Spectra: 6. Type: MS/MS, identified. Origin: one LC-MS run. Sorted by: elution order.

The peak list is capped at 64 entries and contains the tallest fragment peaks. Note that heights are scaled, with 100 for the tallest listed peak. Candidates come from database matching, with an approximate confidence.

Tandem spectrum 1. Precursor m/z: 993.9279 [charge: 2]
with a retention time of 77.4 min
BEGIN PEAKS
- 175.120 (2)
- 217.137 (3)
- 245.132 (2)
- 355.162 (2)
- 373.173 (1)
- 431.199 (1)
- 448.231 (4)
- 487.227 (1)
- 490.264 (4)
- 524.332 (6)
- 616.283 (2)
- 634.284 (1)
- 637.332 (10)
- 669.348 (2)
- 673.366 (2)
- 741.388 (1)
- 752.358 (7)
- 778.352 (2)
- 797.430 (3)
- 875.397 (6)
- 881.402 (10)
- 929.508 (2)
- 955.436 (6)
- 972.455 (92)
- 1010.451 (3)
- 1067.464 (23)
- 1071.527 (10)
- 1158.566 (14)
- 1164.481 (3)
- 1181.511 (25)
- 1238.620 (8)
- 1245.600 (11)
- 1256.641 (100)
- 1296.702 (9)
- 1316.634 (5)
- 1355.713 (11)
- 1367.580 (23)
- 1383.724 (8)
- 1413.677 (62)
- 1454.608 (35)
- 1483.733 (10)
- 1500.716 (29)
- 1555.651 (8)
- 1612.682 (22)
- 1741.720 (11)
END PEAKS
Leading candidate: MLEGTSGENGEEDFSIDR isolated at M+1
Assignment confidence: 99%
Monoisotopic mass: 1984.8320 Da
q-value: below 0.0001
Assignments:
175.120 → y1
490.264 → y4
637.332 → y5
752.358 → y6
881.402 → y7
1010.451 → y8
1067.464 → y9
1181.511 → y10
1367.580 → y12
1454.608 → y13
1555.651 → y14
1612.682 → y15
1741.720 → y16
245.132 → b2
431.199 → b4
1164.481 → y10-NH3
217.137 → a2

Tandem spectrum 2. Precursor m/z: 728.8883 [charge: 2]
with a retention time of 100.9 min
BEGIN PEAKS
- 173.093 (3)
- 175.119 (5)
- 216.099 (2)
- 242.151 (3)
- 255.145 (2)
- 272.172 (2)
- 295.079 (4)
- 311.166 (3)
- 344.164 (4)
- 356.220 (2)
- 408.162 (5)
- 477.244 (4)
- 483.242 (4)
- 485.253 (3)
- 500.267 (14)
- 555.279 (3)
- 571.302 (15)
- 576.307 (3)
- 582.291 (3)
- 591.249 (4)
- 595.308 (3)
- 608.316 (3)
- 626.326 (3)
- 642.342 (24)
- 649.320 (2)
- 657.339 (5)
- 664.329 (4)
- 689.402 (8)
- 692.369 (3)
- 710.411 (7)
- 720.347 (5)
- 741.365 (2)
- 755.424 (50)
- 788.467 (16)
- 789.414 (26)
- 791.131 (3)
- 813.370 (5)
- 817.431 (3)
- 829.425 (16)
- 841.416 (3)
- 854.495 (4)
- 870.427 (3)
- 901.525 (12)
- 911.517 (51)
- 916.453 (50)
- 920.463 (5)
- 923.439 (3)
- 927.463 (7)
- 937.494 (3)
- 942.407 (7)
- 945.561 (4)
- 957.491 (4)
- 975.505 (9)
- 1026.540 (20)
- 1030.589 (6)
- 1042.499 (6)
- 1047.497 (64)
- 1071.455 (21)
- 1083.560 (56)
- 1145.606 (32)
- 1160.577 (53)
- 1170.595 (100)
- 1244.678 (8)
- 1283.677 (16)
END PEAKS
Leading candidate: TALSGDGVLAAPMPR isolated at M+1
Assignment confidence: 99%
Monoisotopic mass: 1454.7551 Da
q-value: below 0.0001
Assignments:
175.119 → y1
272.172 → y2
500.267 → y4
571.302 → y5
642.342 → y6
755.424 → y7
854.495 → y8
911.517 → y9
1026.540 → y10
1083.560 → y11
1170.595 → y12
1283.677 → y13
173.093 → b2
255.145 → y2-NH3
483.242 → y4-NH3

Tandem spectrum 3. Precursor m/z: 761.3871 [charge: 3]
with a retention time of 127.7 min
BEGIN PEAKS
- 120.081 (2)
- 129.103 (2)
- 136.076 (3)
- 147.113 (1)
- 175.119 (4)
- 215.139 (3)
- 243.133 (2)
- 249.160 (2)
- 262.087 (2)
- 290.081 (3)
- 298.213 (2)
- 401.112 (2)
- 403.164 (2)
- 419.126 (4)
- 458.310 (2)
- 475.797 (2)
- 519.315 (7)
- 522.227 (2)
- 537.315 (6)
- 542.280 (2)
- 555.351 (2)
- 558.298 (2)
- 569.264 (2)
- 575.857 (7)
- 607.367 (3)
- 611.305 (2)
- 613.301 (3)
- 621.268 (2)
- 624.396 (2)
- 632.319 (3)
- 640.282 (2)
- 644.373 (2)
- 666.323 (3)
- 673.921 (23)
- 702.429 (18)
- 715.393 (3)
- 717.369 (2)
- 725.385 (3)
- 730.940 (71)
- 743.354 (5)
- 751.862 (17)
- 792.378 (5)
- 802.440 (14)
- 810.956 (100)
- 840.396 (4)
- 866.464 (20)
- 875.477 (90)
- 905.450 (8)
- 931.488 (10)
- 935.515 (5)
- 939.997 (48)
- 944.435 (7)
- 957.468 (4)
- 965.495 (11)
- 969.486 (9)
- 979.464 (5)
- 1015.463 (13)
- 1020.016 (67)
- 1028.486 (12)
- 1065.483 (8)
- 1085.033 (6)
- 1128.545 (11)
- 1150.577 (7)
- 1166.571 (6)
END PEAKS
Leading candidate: LEC[Carbamidomethyl]EEC[Carbamidomethyl]GGPVLSVNIPRPVR isolated at M+1
Assignment confidence: 99%
Monoisotopic mass: 2280.1355 Da
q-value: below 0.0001
Assignments:
175.119 → y1
624.396 → y5
475.797 → y8^2+
519.315 → y9^2+
575.857 → y10^2+
673.921 → y12^2+
702.429 → y13^2+
730.940 → y14^2+
810.956 → y15^2+
875.477 → y16^2+
939.997 → y17^2+
1020.016 → y18^2+
243.133 → b2
403.164 → b3
607.367 → y5-NH3
802.440 → y15-NH3^2+
866.464 → y16-H2O^2+
931.488 → y17-NH3^2+
215.139 → a2
262.087 → internal-EC[Carbamidomethyl]-CO
290.081 → internal-EC[Carbamidomethyl]
401.112 → internal-EC[Carbamidomethyl]E-H2O
419.126 → internal-EC[Carbamidomethyl]E

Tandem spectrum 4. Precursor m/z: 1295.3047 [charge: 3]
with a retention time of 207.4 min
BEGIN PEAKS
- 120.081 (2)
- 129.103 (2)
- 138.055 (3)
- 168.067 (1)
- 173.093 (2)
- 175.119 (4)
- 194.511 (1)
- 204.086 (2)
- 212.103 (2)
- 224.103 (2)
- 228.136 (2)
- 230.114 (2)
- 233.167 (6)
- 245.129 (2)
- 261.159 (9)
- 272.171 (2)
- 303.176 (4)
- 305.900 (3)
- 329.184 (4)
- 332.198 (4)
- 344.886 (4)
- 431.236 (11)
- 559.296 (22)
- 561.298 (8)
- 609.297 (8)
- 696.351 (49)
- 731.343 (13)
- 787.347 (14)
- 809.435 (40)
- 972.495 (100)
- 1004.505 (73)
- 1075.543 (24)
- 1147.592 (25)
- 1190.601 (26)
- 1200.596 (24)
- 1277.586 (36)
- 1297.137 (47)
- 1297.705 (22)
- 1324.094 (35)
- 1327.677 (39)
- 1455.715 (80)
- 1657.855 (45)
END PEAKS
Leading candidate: FLATQVENDEAAGASPFAYELTTQQQVYLHQQQR isolated at M+2
Assignment confidence: 85%
Also possible: another sequence or form, 15%
Monoisotopic mass: 3880.8656 Da
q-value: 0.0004
Assignments:
175.119 → y1
303.176 → y2
431.236 → y3
559.296 → y4
696.351 → y5
809.435 → y6
972.495 → y7
1327.677 → y10
1657.855 → y13
1297.137 → y22^2+
261.159 → b2
332.198 → b3
561.298 → b5
233.167 → a2
173.093 → internal-AT
212.103 → internal-TQ-H2O
230.114 → internal-TQ
245.129 → internal-PF
329.184 → internal-TQV
120.081 → imm(F)

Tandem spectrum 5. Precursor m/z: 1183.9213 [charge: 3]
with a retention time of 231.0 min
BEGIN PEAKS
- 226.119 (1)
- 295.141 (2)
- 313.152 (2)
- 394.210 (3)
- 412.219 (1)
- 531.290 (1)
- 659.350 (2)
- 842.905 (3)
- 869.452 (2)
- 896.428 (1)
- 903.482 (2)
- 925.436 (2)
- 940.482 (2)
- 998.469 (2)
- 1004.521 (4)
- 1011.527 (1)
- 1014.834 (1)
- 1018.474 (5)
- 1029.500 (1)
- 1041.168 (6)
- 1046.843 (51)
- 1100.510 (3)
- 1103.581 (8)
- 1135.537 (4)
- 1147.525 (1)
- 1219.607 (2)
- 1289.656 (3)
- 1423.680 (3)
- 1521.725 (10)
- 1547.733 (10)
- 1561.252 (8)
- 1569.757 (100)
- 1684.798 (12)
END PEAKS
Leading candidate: PQSVPPVGNFSGLAAAVGTDHEEADVTMLQSATPR
Assignment confidence: 90%
Monoisotopic mass: 3548.7206 Da
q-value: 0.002
Cleavage: one end was not made by the enzyme
Assignments:
531.290 → y5
659.350 → y6
903.482 → y8
1004.521 → y9
1103.581 → y10
1289.656 → y12
1547.733 → y14
1684.798 → y15
842.905 → y15^2+
1135.537 → y22^2+
1569.757 → y31^2+
226.119 → b2
313.152 → b3
412.219 → b4
1561.252 → y31-NH3^2+
295.141 → b3-H2O
394.210 → b4-H2O

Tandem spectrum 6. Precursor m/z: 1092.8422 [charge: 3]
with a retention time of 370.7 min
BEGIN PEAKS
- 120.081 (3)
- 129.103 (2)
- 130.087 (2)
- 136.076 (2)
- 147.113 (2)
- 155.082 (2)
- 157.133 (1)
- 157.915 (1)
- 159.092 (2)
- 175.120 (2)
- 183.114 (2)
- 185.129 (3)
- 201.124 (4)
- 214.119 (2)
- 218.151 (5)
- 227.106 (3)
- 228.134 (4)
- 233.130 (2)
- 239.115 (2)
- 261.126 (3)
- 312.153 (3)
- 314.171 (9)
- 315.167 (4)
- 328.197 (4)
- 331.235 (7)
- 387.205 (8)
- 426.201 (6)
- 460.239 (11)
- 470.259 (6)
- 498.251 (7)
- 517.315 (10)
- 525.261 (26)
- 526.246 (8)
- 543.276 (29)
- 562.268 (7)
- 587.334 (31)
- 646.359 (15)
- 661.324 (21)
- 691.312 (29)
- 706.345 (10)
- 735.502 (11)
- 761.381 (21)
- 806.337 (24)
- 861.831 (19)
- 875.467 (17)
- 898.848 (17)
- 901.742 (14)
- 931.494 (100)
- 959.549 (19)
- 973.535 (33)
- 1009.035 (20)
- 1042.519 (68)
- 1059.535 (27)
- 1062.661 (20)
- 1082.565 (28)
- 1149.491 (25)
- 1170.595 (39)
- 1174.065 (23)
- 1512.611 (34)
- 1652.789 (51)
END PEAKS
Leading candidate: ESLNVYPGPYFEDLDDSFQQGLDEWLAK isolated at M+1
Assignment confidence: 90%
Monoisotopic mass: 3274.4983 Da
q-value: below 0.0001
Assignments:
147.113 → y1
218.151 → y2
331.235 → y3
517.315 → y4
646.359 → y5
761.381 → y6
931.494 → y8
1059.535 → y9
543.276 → b5
706.345 → b6
129.103 → y1-H2O
130.087 → y1-NH3
201.124 → y2-NH3
315.167 → y5-NH3^2+
1042.519 → y9-NH3
1170.595 → y10-NH3
312.153 → b3-H2O
426.201 → b4-H2O
525.261 → b5-H2O
526.246 → b5-NH3
155.082 → internal-PG
157.133 → internal-LA-CO
185.129 → internal-LA
214.119 → internal-NV
228.134 → internal-LN
233.130 → internal-YP-CO
261.126 → internal-YP
562.268 → internal-PGPYF
691.312 → internal-PGPYFE
120.081 → imm(F)
136.076 → imm(Y)
159.092 → imm(W)

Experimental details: The study covers Homo sapiens and Toxoplasma gondii RH. Sample details: strain: RH AP2XII-1 mAID / AP2XI-2 mAID; material: infected human foreskin fibroblast cells; genotype: AP2XII-1 and AP2XI-2 conditional double knockdown (auxin-inducible degron); treatment: indole-3-acetic acid (AP2 depletion); time: 48 h; medium: DMEM with 10% fetal bovine serum. Peptides were produced with trypsin as the protease. Instrument = Q Exactive HF.